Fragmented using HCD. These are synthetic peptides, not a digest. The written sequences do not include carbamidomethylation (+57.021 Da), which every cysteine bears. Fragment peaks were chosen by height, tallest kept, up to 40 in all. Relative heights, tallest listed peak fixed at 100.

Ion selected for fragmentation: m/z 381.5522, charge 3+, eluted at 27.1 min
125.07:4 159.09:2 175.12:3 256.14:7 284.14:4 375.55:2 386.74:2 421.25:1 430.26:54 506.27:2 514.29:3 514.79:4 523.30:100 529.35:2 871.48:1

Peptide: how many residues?
A total of 10 residues.

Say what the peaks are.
[(523.30, "y9 2+"), (430.26, "y8 2+"), (256.14, "a2"), (514.79, "y9-NH3 2+"), (284.14, "b2"), (175.12, "y1"), (514.29, "y9-H2O 2+"), (159.09, "immonium W"), (375.55, "parent-H2O 3+"), (529.35, "y5"), (386.74, "y7 2+"), (421.25, "y8-H2O 2+")]

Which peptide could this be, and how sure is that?
PWSSRGALLR
Estimated probability: 0.99
Other possibilities: none close

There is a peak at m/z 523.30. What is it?
Ion: y9 2+. m/z: 523.30. Corresponds to the last 9 residues (WSSRGALLR), charge 2+.

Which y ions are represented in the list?
y1, y5, y7, y8 and y9.